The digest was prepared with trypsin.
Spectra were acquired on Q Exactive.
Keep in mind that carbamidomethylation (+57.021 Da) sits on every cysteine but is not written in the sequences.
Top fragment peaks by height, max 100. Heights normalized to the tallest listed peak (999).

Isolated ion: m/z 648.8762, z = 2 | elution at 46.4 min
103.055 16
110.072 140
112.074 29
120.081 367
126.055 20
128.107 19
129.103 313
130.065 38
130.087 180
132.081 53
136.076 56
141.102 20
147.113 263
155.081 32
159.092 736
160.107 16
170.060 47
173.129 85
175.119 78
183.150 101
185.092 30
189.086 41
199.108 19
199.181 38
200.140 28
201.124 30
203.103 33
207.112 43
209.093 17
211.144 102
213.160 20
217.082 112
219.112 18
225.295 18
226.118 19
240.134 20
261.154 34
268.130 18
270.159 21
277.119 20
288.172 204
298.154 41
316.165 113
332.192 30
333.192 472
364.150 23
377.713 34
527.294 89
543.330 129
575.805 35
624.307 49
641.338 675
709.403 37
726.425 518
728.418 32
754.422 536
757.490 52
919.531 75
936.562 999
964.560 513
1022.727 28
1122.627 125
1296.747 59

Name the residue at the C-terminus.
It is lysine (K).

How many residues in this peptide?
The peptide has 11 residues.

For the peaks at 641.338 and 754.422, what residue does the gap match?
The difference is 113.084, which corresponds to leucine or isoleucine (L/I), residue mass 113.084.

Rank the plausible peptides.
RGIAENIPIWK - very high

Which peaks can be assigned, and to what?
y1-H2O = 129.103, y1-NH3 = 130.087, y1 = 147.113, immonium W = 159.092, int. IP-CO = 183.150, int. IP = 211.144, y2-NH3 = 316.165, y2 = 333.192, b7^2 = 377.713, b5 = 527.294, y4 = 543.330, b6-NH3 = 624.307, b6 = 641.338, a7 = 726.425, b7 = 754.422, a9 = 936.562, b9 = 964.560, y10-H2O = 1122.627, prec = 1296.747

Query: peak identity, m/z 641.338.
m/z 641.338 is labelled b6, which refers to the first 6 residues (RGIAEN), charge 1+.

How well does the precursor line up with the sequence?
The mass error is +2.2 ppm, as the calculated m/z is 648.8748.

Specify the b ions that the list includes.
b5, b6, b7 and b9.